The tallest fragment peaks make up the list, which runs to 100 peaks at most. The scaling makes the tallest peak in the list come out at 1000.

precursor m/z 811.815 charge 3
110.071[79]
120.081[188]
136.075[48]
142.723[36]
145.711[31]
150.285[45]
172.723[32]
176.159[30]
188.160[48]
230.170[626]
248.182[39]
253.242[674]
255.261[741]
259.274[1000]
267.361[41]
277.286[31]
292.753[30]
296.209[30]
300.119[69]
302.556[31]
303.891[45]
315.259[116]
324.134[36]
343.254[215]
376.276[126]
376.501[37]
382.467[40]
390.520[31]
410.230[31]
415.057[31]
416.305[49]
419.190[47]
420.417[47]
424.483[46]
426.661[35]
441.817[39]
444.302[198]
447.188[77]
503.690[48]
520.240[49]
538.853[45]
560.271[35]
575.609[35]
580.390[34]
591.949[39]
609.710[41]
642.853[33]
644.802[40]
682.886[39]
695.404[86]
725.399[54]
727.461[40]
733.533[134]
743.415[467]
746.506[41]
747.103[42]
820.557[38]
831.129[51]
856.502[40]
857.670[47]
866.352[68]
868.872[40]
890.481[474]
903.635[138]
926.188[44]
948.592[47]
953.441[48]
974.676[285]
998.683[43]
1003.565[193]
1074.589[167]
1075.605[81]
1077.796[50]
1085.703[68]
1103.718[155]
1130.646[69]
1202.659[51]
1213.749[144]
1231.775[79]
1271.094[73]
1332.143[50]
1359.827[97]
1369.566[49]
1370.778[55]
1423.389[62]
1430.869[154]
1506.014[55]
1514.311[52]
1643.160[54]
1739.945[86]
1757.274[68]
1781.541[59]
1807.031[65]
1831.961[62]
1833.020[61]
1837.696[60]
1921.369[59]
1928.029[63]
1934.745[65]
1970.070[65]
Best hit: (tmt)-LTPSDFLAQQEAGIK(tmt)K(tmt)
Confidence in the match: confident, 99%
Could also be: none
Elemental formula: C102[13C]12H188N23[15N]3O31
Source protein: CDV3-like protein (MGAL_10B034411, A0A8B6FRT1)
Protein's organism: Mytilus galloprovincialis
Order not fixed by the main ion series: P3-D5, G13-I14
Annotated peaks: 230.170 = intact tag, 890.481 = b6, 743.415 = b5, 974.676 = y5, 343.254 = b1, 444.302 = b2, 1003.565 = b7, 120.081 = F immonium, 1103.718 = y6, 1430.869 = y9, 903.635 = y4, 733.533 = y2, 376.276 = y1, 315.259 = a1, 1359.827 = y8, 1231.775 = y7, 447.188 = internal PSDF, 300.119 = internal PSD, 1085.703 = y6-H2O, 725.399 = b5-H2O, 1202.659 = b9, 416.305 = a2, 560.271 = internal PSDFL

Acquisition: This sample is of Mytilus galloprovincialis origin. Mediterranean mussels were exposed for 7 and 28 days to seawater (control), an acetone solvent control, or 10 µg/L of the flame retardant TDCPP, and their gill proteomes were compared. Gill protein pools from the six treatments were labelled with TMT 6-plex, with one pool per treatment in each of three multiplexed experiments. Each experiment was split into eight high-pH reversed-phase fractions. Sample details: run type: fraction series; material: gills; mixed conditions: control, solvent control (acetone) and TDCPP 10 µg/L at 7 and 28 days; extract: high pH reversed-phase peptide fraction; fraction: fraction 7. Digestion protease: trypsin. Mass spectrometer: LTQ Orbitrap Elite.